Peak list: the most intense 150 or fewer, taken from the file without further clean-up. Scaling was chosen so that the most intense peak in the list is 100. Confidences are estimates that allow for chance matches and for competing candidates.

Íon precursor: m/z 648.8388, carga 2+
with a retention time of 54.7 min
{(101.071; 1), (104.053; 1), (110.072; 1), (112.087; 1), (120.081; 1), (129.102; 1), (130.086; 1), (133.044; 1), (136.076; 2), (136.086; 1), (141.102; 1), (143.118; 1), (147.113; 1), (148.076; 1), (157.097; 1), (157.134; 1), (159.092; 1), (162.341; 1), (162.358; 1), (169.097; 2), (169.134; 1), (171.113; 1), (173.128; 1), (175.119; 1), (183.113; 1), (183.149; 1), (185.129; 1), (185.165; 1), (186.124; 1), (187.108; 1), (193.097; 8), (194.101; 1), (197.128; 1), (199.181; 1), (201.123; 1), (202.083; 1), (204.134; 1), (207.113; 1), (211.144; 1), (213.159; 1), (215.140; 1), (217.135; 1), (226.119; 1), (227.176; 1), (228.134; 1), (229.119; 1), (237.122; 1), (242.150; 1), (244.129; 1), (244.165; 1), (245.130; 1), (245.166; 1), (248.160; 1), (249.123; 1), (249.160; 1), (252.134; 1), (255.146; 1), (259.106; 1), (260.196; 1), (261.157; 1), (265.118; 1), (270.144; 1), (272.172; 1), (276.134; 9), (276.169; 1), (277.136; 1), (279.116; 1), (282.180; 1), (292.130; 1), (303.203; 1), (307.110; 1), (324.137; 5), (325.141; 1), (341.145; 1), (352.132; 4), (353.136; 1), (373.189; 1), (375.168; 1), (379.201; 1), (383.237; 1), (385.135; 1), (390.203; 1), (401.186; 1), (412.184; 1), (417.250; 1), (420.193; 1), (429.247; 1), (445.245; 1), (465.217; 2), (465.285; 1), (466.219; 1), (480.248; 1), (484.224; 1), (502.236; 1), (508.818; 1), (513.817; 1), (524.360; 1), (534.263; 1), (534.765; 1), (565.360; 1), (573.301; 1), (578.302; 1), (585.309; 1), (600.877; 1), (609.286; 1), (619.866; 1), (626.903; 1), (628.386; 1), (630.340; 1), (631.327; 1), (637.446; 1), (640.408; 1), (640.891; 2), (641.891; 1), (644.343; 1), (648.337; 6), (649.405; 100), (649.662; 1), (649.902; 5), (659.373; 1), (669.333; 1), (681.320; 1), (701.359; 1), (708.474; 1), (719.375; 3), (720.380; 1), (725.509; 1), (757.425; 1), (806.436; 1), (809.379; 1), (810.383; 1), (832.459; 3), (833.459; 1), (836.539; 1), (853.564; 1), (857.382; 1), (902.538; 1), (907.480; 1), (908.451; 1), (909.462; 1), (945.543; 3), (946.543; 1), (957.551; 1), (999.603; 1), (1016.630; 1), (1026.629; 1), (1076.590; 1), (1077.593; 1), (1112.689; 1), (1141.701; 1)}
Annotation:
147.113  y1+
248.160  y2+
379.201  y3+
480.248  y4+
719.375  y7+
832.459  y8+
945.543  y9+
1076.590  y10+
352.132  b2+
465.217  b3+
578.302  b4+
129.102  y1-H2O+
130.086  y1-NH3+
534.263  y5-NH3+
701.359  y7-H2O+
631.327  b5-H2O+
193.097  a1+
324.137  a2+
141.102  int(AP-CO)
157.134  int(LA-CO)
169.097  int(AP)
185.129  int(LA)
199.181  int(IL-CO)
217.135  int(MI-CO)
227.176  int(IL)
245.130  int(MI)
252.134  int(PAT-H2O)
270.144  int(PAT)
282.180  int(LAP)
401.186  int(PATM)
502.236  int(PATMT)
104.053  M immonium
136.076  Y immonium
194.101  a1+ M+1
325.141  a2+ M+1
353.136  b2+ M+1
466.219  b3+ M+1
720.380  y7+ M+1
833.459  y8+ M+1
946.543  y9+ M+1
1077.593  y10+ M+1
Likeliest peptide: (+57.02)-YMILAPATMTK (likely)
Precursor neutral mass: 1295.663 Da

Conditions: Derived from Psylliodes chrysocephalus. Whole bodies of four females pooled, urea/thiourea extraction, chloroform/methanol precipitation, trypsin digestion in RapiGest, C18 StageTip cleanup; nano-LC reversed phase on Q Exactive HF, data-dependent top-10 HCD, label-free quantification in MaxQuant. The sample: material: whole body, adult females (pool of 4). Proteolysis was carried out with trypsin. Fragmentation = HCD.